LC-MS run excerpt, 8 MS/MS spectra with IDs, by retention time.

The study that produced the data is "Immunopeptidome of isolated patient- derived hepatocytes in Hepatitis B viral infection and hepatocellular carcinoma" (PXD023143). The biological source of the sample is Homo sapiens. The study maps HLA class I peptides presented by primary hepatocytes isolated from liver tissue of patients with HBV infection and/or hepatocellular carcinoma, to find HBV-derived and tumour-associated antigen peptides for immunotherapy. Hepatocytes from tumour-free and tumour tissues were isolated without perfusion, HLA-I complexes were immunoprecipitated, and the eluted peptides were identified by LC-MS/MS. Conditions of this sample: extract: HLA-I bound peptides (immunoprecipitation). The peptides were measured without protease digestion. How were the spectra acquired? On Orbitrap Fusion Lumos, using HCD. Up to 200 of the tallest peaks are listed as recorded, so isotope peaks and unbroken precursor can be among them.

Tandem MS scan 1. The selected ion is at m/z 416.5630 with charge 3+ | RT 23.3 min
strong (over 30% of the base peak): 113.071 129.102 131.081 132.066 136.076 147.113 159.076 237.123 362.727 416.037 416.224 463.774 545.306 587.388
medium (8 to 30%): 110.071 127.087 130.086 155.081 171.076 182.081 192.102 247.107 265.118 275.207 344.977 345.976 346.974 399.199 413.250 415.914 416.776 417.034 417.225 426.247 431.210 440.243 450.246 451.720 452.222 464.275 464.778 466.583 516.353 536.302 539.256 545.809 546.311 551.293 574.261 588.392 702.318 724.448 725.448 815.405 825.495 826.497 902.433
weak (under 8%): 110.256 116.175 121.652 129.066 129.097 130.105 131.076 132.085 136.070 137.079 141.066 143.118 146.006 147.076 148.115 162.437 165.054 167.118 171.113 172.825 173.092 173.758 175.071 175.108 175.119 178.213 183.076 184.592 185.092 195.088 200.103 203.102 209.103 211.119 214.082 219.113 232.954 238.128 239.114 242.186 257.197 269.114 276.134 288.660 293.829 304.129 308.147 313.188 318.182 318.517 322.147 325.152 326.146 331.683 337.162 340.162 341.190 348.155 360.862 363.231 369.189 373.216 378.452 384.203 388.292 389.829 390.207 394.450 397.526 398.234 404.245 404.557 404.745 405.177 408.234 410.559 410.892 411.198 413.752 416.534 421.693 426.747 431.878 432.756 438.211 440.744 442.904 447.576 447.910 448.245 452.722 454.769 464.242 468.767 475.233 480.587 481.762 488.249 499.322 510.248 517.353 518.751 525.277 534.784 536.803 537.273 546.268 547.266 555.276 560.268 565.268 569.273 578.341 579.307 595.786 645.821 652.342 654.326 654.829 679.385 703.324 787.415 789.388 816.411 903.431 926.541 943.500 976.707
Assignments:
110.07	immonium H
129.10	y1-18
130.09	y1-17
130.11	y1-18 iso1
131.08	a2
132.09	a2 iso1
136.08	immonium Y
137.08	immonium Y iso1
141.07	b2-18
147.11	y1
148.12	y1 iso1
159.08	b2
175.11	int TT-28
185.09	int TT-18
200.10	int AQ
203.10	int TT
209.10	int HA
211.12	int TH-28
237.12	int TY-28
238.13	int TY-28 iso1
239.11	int TH
242.19	int IK
247.11	int TY-18
257.20	y2-18
265.12	int TY
275.21	y2
304.13	b3-18
313.19	int AQI
322.15	b6-18^2
337.16	int HAQ
340.16	int TTH
362.73	y6^2
363.23	y6^2 iso1
388.29	y3
404.25	y7-18^2
405.18	b4-18
410.56	p-18^3
410.89	p-18^3 iso1
411.20	int TTHA
413.25	y7^2
413.75	y7^2 iso1
421.69	b8-18^2
438.21	int THAQ
450.25	int HAQI
454.77	y8-18^2
463.77	y8^2
464.28	y8^2 iso1
464.78	y8^2 iso2
499.32	y4-17
516.35	y4
517.35	y4 iso1
536.30	y9-18^2
536.80	y9-18^2 iso1
545.31	y9^2
545.81	y9^2 iso1
546.31	y9^2 iso2
551.29	b10^2
587.39	y5
588.39	y5 iso1
724.45	y6
725.45	y6 iso1
825.50	y7
826.50	y7 iso1
926.54	y8
Sequences that fit: {"GTYTTHAQIKK": "almost certain"}

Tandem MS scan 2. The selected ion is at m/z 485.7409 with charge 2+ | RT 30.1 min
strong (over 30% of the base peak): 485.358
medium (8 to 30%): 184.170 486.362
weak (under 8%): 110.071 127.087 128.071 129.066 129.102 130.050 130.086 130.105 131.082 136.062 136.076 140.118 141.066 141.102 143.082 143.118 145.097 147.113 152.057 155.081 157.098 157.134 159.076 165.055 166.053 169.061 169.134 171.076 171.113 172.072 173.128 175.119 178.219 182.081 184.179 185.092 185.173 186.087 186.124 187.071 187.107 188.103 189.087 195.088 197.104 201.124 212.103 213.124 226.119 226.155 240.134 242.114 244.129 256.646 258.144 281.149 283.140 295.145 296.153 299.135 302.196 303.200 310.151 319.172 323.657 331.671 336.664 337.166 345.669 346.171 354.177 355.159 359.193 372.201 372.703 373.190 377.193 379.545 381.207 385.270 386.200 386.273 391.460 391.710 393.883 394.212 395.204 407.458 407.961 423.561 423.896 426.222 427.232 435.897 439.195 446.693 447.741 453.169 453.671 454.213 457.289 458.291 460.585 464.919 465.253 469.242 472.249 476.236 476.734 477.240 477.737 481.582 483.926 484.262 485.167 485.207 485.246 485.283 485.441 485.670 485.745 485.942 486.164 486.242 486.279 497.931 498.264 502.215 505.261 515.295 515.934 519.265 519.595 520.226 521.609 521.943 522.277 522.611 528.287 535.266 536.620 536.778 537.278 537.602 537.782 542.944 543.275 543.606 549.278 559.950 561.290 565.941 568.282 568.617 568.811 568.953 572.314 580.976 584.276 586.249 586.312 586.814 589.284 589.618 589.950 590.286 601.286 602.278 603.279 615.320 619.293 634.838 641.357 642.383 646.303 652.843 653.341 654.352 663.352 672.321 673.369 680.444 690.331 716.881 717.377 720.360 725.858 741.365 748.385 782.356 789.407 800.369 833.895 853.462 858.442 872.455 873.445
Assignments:
110.07	immonium H
136.08	immonium Y
143.12	a2
171.11	b2
182.08	y1
240.13	b3-18
258.14	b3
281.15	y2
295.15	b6^2
336.66	b7-18^2
337.17	b7-18^2 iso1
345.67	b7^2
346.17	b7^2 iso1
377.19	b4-18
386.20	b8-18^2
395.20	b4
476.73	p-18^2
477.24	p-18^2 iso1
477.74	p-18^2 iso2
561.29	a6
589.28	b6
590.29	b6 iso1
672.32	b7-18
690.33	b7
782.36	y7-18
789.41	b8
800.37	y7
Sequences that fit: {"GISHGHTVY": "almost certain"}

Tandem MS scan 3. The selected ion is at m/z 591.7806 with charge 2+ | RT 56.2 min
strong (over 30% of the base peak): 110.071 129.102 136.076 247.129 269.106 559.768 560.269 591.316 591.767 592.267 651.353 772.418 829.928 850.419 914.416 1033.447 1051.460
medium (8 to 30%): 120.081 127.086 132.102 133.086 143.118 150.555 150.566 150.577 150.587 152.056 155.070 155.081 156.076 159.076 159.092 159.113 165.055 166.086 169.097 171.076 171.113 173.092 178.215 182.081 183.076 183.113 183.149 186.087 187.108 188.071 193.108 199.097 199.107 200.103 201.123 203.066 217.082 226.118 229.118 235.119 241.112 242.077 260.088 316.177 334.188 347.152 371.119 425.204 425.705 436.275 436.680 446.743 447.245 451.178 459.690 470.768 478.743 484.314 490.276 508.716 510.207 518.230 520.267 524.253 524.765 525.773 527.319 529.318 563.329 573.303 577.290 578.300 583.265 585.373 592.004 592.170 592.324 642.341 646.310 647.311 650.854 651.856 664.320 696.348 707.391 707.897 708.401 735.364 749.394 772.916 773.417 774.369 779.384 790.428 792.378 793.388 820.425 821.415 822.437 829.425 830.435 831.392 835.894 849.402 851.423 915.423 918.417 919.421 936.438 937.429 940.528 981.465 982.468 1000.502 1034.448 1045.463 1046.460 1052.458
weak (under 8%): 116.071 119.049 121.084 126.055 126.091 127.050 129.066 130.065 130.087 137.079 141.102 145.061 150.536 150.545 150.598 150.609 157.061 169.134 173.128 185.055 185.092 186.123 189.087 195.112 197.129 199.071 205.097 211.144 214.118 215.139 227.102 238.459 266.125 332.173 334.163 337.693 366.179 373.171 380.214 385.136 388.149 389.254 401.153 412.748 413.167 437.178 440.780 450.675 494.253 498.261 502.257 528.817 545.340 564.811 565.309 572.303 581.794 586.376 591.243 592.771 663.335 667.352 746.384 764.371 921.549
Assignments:
110.07	immonium H
132.10	y1
159.09	immonium W
229.12	y2-18
235.12	b2
242.08	int GSD-18
247.13	y2
260.09	int GSD
316.18	b3-18
334.16	y3
334.19	b3
373.17	y4-18
388.15	int QGSD
425.20	b8^2
425.71	b8^2 iso1
502.26	b4-18
520.27	b4
577.29	b5
583.27	p-17^2
646.31	b6-18
647.31	b6-18 iso1
664.32	b6
774.37	b7-18
792.38	b7
793.39	b7 iso1
831.39	b8-18
849.40	b8
918.42	b9-18
919.42	b9-18 iso1
936.44	b9
1033.45	b10-18
1034.45	b10-18 iso1
1051.46	b10
1052.46	b10 iso1
Sequences that fit: {"HPVWGSQGSDL": "almost certain"}

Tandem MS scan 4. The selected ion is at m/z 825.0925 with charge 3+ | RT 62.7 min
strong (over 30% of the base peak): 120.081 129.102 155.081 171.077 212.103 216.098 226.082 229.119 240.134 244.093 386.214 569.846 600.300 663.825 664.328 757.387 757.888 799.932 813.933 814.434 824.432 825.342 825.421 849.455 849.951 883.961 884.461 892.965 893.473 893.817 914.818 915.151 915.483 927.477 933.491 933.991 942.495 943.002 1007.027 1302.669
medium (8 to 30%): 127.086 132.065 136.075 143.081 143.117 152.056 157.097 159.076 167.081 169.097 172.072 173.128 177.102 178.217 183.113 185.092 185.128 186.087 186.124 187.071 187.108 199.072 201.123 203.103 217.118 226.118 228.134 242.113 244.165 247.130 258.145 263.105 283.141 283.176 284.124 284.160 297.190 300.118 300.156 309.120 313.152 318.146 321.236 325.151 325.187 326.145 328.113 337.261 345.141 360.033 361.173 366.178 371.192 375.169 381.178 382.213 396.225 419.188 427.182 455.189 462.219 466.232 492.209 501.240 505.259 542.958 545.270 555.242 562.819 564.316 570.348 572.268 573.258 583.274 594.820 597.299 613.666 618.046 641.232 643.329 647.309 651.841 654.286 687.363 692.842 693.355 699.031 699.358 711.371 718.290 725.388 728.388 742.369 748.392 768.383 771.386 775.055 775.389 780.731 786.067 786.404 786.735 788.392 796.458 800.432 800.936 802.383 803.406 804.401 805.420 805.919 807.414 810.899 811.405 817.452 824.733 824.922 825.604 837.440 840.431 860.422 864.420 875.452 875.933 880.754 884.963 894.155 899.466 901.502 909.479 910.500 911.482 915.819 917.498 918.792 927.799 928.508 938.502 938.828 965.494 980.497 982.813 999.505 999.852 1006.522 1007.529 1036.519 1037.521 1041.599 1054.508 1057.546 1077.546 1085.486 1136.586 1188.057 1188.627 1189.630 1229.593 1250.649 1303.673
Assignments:
185.09	b3-18^2
229.12	y2-18
240.13	b2-18
242.11	b4-18^2
247.13	y2
258.15	b2
325.19	int PNI
326.15	int NPN
345.14	int TNE
361.17	y3
375.17	int LM[+15.9949]N
396.23	int PNIA
462.22	y4
501.24	b4
572.27	y5-18
573.26	y5-17
583.27	b5-17
594.82	b10^2
600.30	b5
643.33	b11-17^2
651.84	b11^2
711.37	b6-17
728.39	b6
748.39	b13-18^2
757.39	b13^2
757.89	b13^2 iso1
805.42	b14-17^2
805.92	b14-17^2 iso1
813.93	b14^2
814.43	b14^2 iso1
840.43	b15-18^2
849.46	b15^2
849.95	b15^2 iso1
883.96	b16-18^2
884.46	b16-17^2
884.96	b16-17^2 iso1
892.97	b16^2
893.47	b16^2 iso1
910.50	b8-18
911.48	b8-17
928.51	b8
933.49	b17-18^2
933.99	b17-18^2 iso1
942.50	b17^2
943.00	b17^2 iso1
1006.52	b18^2
1007.03	b18^2 iso1
1007.53	b18^2 iso2
1041.60	b9
1188.63	b10
1189.63	b10 iso1
1302.67	b11
1303.67	b11 iso1
Sequences that fit: {"KEENVKTVLM[+15.9949]NPNIASVQTNEV": "almost certain"}

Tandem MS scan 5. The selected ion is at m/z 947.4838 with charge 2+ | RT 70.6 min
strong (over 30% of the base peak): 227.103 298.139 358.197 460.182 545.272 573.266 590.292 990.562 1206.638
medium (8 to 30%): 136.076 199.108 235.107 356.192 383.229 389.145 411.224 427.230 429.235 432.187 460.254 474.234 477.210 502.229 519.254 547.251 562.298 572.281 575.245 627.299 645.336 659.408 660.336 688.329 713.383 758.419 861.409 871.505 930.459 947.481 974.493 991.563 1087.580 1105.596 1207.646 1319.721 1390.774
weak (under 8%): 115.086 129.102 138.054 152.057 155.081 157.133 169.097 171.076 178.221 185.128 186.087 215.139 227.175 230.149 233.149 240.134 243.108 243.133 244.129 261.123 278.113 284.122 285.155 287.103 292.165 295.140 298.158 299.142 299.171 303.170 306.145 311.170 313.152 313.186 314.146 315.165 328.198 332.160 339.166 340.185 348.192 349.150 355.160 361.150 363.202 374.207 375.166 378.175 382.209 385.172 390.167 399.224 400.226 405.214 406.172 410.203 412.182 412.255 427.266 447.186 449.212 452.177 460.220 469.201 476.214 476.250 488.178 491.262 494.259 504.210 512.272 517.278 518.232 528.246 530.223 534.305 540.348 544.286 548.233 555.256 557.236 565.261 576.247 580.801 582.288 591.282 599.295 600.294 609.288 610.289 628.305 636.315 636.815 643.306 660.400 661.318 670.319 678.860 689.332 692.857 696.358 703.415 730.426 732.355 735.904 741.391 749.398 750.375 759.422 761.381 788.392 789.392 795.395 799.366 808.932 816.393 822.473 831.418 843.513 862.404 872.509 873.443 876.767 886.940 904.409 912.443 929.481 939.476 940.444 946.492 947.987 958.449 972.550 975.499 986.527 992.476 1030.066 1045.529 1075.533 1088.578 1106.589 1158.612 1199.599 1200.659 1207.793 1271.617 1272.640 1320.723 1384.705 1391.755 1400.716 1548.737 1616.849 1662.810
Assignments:
136.08	immonium Y
215.14	y2-18
233.15	y2
278.11	b3
375.17	b4
476.21	a5
504.21	b5
547.25	a6
557.24	b6-18
575.25	b6
576.25	b6 iso1
659.41	y6
660.34	a7
670.32	b7-18
688.33	b7
689.33	b7 iso1
808.93	y15^2
822.47	y7
831.42	b16^2
904.41	b9
947.48	p^2
947.99	p^2 iso1
972.55	y9-18
990.56	y9
991.56	y9 iso1
1087.58	y10-18
1088.58	y10-18 iso1
1105.60	y10
1206.64	y11
1207.65	y11 iso1
1319.72	y12
1320.72	y12 iso1
1548.74	b15
1616.85	y15
Sequences that fit: {"GGYPEAITDPAYKGQILT": "almost certain"}

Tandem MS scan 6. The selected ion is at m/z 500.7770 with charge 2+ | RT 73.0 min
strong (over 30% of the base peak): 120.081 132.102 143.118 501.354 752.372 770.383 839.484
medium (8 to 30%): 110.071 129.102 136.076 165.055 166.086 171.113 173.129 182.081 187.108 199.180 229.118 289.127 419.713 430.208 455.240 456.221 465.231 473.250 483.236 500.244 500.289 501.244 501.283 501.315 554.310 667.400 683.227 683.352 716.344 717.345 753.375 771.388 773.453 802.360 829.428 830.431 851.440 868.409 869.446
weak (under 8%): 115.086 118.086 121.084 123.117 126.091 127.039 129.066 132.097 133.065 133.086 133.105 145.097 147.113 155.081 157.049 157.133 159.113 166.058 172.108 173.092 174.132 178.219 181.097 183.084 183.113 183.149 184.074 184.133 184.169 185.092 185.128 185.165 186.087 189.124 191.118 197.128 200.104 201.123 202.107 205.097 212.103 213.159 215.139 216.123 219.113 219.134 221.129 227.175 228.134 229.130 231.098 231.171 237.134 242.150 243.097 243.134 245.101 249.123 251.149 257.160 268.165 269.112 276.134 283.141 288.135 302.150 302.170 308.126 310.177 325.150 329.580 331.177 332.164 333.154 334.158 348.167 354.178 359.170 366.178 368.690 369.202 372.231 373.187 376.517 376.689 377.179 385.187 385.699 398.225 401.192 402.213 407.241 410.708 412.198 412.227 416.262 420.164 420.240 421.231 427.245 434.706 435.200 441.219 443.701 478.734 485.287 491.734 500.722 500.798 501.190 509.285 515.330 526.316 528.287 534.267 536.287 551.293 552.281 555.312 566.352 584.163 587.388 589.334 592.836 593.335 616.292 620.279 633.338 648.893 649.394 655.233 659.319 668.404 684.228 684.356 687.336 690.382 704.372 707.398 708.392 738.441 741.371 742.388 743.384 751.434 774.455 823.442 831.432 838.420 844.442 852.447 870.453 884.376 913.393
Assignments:
110.07	immonium H
120.08	immonium F
121.08	immonium F iso1
132.10	y1
133.11	y1 iso1
191.12	a2
213.16	y2-18
219.11	b2
231.17	y2
348.17	int HVE-18
366.18	int HVE
376.69	b7-18^2
385.70	b7^2
407.24	int AVHV
427.25	y8^2
455.24	b4
526.32	a5
554.31	b5
555.31	b5 iso1
683.35	b6
684.36	b6 iso1
742.39	a7
743.38	a7 iso1
752.37	b7-18
753.38	b7-18 iso1
770.38	b7
771.39	b7 iso1
851.44	b8-18
852.45	b8-18 iso1
869.45	b8
870.45	b8 iso1
Sequences that fit: {"FAVHVESVL": "almost certain"}

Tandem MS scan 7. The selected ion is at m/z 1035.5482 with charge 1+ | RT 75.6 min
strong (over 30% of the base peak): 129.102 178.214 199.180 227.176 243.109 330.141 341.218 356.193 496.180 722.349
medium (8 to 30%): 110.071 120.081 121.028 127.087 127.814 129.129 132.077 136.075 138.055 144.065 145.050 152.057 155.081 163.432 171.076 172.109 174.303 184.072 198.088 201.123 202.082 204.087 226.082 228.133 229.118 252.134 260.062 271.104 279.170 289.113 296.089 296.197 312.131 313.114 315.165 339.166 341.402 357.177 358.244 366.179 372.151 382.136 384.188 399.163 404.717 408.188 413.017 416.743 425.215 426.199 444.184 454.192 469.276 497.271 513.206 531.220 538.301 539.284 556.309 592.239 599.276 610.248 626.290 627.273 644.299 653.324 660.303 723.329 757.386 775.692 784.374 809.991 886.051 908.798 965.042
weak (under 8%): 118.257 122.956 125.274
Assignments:
120.08	immonium F
199.18	a2
227.18	b2
279.17	y2
341.22	b3
469.28	b4
538.30	b5-18
539.28	b5-17
556.31	b5
653.32	b6-17
757.39	b7
Sequences that fit: {"ILNQSNSIF": "almost certain"}

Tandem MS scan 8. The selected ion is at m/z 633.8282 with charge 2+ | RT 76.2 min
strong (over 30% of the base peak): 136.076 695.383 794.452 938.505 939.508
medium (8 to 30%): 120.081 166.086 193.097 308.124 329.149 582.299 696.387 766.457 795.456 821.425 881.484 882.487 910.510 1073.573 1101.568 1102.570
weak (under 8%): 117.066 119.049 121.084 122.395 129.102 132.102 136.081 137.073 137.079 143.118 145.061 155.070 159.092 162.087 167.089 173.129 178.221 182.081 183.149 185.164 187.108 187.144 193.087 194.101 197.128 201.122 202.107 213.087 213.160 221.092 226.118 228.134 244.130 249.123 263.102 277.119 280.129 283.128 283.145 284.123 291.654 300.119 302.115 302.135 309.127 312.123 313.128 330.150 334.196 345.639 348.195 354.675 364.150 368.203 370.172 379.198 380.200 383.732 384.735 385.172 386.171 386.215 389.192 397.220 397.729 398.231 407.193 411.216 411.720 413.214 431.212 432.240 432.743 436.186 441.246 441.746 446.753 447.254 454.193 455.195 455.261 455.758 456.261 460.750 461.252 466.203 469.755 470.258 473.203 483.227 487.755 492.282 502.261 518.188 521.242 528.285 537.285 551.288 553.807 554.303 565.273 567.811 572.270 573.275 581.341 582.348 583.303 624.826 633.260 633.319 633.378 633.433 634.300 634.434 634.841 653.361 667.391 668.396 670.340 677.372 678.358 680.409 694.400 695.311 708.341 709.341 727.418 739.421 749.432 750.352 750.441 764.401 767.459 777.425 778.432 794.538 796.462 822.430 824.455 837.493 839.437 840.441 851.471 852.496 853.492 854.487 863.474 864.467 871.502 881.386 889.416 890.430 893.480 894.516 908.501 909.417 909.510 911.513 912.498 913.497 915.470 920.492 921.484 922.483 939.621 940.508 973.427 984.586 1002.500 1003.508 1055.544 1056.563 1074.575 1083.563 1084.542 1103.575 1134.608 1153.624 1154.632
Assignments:
117.07	int SG-28
120.08	immonium F
121.08	immonium F iso1
136.08	immonium Y
137.08	immonium Y iso1
145.06	int SG
166.09	y1
167.09	y1 iso1
185.16	int VL-28
187.11	int VS
193.10	int GY-28
194.10	int GY-28 iso1
213.16	int VL
221.09	int GY
226.12	int VSG-18
244.13	int VSG
291.65	b5^2
308.12	int SGY
309.13	int SGY iso1
329.15	y2
330.15	y2 iso1
348.20	b6^2
368.20	b3
386.17	y3
397.73	b7^2
398.23	b7^2 iso1
407.19	int VSGY
432.24	b8-18^2
432.74	b8-18^2 iso1
441.25	b8^2
441.75	b8^2 iso1
455.20	y4-18
460.75	b9-18^2
461.25	b9-18^2 iso1
466.20	b4-17
469.76	b9^2
470.26	b9^2 iso1
473.20	y4
483.23	b4
528.29	y9^2
551.29	b10^2
554.30	a5
565.27	b5-17
572.27	y5
581.34	int PRDVL
582.30	b5
582.35	int PRDVL iso1
583.30	b5 iso1
624.83	p-18^2
667.39	a6
668.40	a6 iso1
677.37	b6-18
678.36	b6-17
680.41	int PRDVLV
695.38	b6
696.39	b6 iso1
766.46	a7
767.46	a7 iso1
777.43	b7-17
778.43	b7-17 iso1
794.45	b7
795.46	b7 iso1
796.46	b7 iso2
853.49	a8
854.49	a8 iso1
863.47	b8-18
881.48	b8
882.49	b8 iso1
910.51	a9
911.51	a9 iso1
920.49	b9-18
921.48	b9-17
922.48	b9-17 iso1
938.51	b9
939.51	b9 iso1
940.51	b9 iso2
1055.54	y9
1073.57	a10
1074.58	a10 iso1
1083.56	b10-18
1084.54	b10-17
1101.57	b10
1102.57	b10 iso1
1103.58	b10 iso2
Sequences that fit: {"NPRDVLVSGYF": "almost certain"}